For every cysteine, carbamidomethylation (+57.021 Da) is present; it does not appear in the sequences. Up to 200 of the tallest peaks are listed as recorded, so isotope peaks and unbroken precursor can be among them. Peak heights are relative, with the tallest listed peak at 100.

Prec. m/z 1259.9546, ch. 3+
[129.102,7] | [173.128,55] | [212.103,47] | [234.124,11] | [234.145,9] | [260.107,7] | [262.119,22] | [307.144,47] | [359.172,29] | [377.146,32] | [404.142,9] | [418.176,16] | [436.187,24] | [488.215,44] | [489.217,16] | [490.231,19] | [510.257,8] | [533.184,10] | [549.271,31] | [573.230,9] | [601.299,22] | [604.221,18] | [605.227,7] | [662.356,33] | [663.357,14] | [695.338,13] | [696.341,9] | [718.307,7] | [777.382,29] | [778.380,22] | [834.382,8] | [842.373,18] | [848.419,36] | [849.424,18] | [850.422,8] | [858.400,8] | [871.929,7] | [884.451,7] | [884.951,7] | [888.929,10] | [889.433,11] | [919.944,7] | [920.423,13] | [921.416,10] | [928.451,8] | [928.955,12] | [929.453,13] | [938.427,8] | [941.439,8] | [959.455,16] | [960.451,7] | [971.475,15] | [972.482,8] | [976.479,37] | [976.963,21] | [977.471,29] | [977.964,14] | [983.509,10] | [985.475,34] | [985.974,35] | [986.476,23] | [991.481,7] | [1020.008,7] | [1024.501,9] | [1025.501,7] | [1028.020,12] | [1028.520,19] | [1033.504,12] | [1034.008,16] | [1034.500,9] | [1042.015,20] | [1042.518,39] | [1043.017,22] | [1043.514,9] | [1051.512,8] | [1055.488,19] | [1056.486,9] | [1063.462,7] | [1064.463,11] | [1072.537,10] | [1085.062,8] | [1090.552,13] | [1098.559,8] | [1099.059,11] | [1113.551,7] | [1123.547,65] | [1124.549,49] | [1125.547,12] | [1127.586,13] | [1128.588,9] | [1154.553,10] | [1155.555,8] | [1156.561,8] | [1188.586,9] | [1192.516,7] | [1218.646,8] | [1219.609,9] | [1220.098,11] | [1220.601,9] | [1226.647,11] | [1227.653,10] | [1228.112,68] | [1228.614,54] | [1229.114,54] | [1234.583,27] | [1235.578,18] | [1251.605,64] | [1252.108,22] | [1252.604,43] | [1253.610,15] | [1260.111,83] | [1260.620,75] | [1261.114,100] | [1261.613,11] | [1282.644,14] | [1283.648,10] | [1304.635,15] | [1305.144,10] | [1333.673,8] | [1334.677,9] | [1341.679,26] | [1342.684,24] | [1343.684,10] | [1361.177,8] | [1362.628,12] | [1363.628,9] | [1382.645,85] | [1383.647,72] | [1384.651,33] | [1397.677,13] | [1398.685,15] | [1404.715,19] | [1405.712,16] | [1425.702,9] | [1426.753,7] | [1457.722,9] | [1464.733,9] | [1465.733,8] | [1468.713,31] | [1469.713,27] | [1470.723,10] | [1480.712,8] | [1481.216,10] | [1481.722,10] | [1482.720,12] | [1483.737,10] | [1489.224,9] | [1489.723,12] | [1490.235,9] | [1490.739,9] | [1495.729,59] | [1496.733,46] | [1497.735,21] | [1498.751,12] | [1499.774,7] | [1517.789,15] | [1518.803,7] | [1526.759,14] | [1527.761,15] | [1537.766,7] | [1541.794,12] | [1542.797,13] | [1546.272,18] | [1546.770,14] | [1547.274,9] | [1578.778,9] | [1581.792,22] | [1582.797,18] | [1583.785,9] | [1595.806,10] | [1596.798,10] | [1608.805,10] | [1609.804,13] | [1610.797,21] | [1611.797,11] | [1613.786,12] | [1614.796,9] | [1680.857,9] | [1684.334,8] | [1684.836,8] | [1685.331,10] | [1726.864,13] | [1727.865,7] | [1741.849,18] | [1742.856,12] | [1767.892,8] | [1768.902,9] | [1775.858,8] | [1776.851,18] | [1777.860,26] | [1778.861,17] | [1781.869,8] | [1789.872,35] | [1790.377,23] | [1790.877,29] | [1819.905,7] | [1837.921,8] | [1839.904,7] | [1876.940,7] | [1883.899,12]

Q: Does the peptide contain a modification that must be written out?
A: None.

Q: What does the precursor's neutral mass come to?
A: Take the m/z, subtract 1.00728, multiply what remains by 3, and you get 3776.842 Da.

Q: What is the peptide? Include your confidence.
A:
* SIPNFEIQELRVDGGASQNNLLMQFQADLLECK (0.99)

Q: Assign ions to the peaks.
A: y1-18 at 129.102; a2 at 173.128; y2 at 307.144; internal-PNF at 359.172; y3-18 at 418.176; y3 at 436.187; internal-PNFE at 488.215; internal-PNFE 13C at 489.217; y4 at 549.271; internal-PNFEI at 601.299; y5 at 662.356; y5 13C at 663.357; y6 at 777.382; y6 13C at 778.380; y7 at 848.419; y7 13C at 849.424; y7 13C2 at 850.422; y8-17 at 959.455; y8-17 13C at 960.451; y8 at 976.479; y8 13C at 977.471; y9 at 1123.547; y9 13C at 1124.549; y9 13C2 at 1125.547; y10-17 at 1234.583; y10-17 13C at 1235.578; y10 at 1251.605; y10 13C at 1252.604; y10 13C2 at 1253.610; y11 at 1382.645; y11 13C at 1383.647; y11 13C2 at 1384.651; y26-17^2+ at 1480.712; y26-17^2+ 13C at 1481.216; y26-17^2+ 13C2 at 1481.722; y26^2+ at 1489.224; y26^2+ 13C at 1489.723; y26^2+ 13C2 at 1490.235; y26^2+ 13C3 at 1490.739; y12 at 1495.729; y12 13C at 1496.733; y12 13C2 at 1497.735; y12 13C3 at 1498.751; b13 at 1541.794; b13 13C at 1542.797; b14-17 at 1581.792; b14-17 13C at 1582.797; b14-17 13C2 at 1583.785; y13 at 1608.805; y13 13C at 1609.804; y13 13C2 at 1610.797; y13 13C3 at 1611.797; b16 at 1726.864; b16 13C at 1727.865

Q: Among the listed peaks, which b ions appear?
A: b13 and b16.

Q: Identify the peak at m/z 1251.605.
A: It is y10 at m/z 1251.605: the last 10 residues (QFQADLLECK), charge 1+.

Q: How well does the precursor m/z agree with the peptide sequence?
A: The calculated value is m/z 1259.9573, and the resulting error is -2.2 ppm.

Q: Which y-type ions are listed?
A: y2, y3, y4, y5, y6, y7, y8, y9, y10, y11, y12, y13 and y26.